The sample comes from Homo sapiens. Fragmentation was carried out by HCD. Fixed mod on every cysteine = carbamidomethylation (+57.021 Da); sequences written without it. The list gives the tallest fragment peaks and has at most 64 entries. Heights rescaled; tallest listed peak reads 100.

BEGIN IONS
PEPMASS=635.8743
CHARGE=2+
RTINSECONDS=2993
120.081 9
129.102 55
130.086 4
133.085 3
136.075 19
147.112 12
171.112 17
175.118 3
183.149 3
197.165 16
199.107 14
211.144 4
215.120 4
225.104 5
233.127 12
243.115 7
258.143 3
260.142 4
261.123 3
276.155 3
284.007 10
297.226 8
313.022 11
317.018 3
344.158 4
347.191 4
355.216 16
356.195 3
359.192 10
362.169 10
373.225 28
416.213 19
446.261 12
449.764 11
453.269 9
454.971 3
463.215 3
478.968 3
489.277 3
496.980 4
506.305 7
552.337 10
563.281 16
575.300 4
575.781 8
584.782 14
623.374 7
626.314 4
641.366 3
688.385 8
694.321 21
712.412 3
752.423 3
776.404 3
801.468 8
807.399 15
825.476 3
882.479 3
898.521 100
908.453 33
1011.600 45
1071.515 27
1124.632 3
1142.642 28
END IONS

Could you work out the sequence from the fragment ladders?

With a charge of 2+, the precursor at m/z 635.8743 amounts to 1269.734 Da as a neutral molecule.

y-ion ladder, read starting at the C-terminus, from H2O plus a proton (19.018):
y1 147.112: +128.094 = K
y2 276.155: +129.043 = E
y3 347.191: +71.036 = A
y4 446.261: +99.070 = V
y5 575.300: +129.039 = E
y6 688.385: +113.085 = L/I
y7 801.468: +113.083 = L/I
y8 898.521: +97.053 = P
y9 1011.600: +113.079 = L/I
y10 1142.642: +131.042 = M
Delta mass, final y ion to intact peptide (MH+): 128.10 = K

Start at 1.007 (a proton) and follow the b series from the N-terminus:
b2 260.142: +259.135 = maybe K + M; order not shown
b3 373.225: +113.083 = L/I
b? 1124.632: +751.407 = an open gap
MH+ minus water minus the last b ion: 128.10 = K

Spectrum assigned to KMLPLLEVAEK (calc. 1269.737 Da). Telling L from I takes more than these masses.

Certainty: near certain, 99%
What each peak is: 129.102: y1-H2O, 130.086: y1-NH3, 147.112: y1, 171.112: internal VA, 183.149: internal LP-CO, 211.144: internal LP, 243.115: b2-NH3, 258.143: y2-H2O, 260.142: b2, 276.155: y2, 347.191: y3, 355.216: b3-H2O, 356.195: b3-NH3, 373.225: b3, 446.261: y4, 449.764: y8 2+, 453.269: internal PLLE, 506.305: y9 2+, 552.337: internal PLLEV, 575.300: y5, 623.374: internal PLLEVA, 688.385: y6, 801.468: y7, 898.521: y8, 1011.600: y9, 1124.632: b10, 1142.642: y10